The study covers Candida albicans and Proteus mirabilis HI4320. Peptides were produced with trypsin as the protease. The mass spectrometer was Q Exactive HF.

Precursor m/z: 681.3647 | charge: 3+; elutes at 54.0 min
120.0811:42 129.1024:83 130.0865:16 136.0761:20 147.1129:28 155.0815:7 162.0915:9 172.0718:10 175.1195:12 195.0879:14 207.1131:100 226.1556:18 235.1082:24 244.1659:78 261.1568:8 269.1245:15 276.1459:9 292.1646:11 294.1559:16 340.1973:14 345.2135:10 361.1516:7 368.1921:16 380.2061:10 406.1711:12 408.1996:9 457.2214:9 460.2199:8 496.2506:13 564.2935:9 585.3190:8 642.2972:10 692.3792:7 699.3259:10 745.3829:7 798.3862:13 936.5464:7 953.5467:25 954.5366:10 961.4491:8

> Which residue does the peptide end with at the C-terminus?
The residue is lysine (K).

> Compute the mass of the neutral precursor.
Applying (m/z − 1.00728) × 3 yields 2041.072 Da.

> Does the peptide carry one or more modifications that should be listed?
No, nothing to report.

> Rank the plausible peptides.
SFGNVHGVYKPGNVQLTPK [99%]

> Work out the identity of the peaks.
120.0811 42 F immonium
129.1024 83 y1-H2O
130.0865 16 y1-NH3
136.0761 20 Y immonium
147.1129 28 y1
155.0815 7 internal-PG
162.0915 9 unknown
172.0718 10 internal-GN
175.1195 12 unknown
195.0879 14 internal-HG
207.1131 100 a2
226.1556 18 y2-H2O
235.1082 24 b2
244.1659 78 y2
261.1568 8 unknown
269.1245 15 internal-PGN
276.1459 9 unknown
292.1646 11 internal-YK
294.1559 16 internal-VHG
340.1973 14 unknown
345.2135 10 y3
361.1516 7 unknown
368.1921 16 internal-PGNV
380.2061 10 unknown
406.1711 12 b4
408.1996 9 internal-GNVH
457.2214 9 internal-HGVY
460.2199 8 unknown
496.2506 13 internal-PGNVQ
564.2935 9 unknown
585.3190 8 unknown
642.2972 10 b6
692.3792 7 y13-NH3^2
699.3259 10 b7
745.3829 7 unknown
798.3862 13 b8
936.5464 7 unknown
953.5467 25 y9
954.5366 10 unknown
961.4491 8 b9